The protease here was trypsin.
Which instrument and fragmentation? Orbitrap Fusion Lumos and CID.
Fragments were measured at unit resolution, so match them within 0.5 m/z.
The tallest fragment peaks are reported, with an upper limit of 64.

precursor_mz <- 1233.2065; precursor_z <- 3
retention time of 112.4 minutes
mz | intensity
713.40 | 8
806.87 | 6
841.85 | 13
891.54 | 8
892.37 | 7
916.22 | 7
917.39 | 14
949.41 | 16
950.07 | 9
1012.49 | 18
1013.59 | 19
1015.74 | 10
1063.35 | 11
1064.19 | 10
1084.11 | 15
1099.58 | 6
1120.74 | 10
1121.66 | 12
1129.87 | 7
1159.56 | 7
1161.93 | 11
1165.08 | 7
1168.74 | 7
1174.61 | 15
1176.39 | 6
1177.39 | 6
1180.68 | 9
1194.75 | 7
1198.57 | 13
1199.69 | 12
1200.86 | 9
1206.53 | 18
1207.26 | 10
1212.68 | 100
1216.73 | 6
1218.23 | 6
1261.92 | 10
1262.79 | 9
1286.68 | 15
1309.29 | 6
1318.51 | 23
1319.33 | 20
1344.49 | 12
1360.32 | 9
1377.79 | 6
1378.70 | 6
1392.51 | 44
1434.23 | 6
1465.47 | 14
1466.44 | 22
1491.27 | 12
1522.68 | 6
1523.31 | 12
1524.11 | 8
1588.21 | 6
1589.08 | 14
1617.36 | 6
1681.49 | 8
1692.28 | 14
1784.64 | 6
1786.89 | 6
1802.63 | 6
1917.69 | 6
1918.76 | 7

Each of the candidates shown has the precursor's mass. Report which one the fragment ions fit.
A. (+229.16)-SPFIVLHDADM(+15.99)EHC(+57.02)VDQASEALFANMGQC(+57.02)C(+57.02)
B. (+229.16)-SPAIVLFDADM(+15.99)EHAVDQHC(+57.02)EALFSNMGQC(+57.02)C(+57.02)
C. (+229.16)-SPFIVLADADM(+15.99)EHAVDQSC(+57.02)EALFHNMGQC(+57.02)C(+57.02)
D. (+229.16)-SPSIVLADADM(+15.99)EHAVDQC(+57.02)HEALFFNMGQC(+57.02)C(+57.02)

Pick D, (+229.16)-SPSIVLADADM(+15.99)EHAVDQC(+57.02)HEALFFNMGQC(+57.02)C(+57.02). Tally of matched b and y ions: 6 for A, 5 for B, 5 for C and 17 for D.

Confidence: 98%
Explained peaks: y7 (916.22), y8 (1063.35), y9 (1176.39), b5 (713.40), b8 (1012.49), b10 (1198.57), b14(2+) (841.85), b15(2+) (891.54), b16(2+) (949.41), b19(2+) (1161.93), b21(2+) (1261.92), b22(2+) (1318.51), b24(2+) (1465.47), b28(3+) (1120.74), y14-17 (1784.64), b10-18 (1180.68), b18-18(2+) (1084.11), b22-18(2+) (1309.29), y23-17(2+) or y23-18(2+) (1392.51), b10 isotope (1199.69)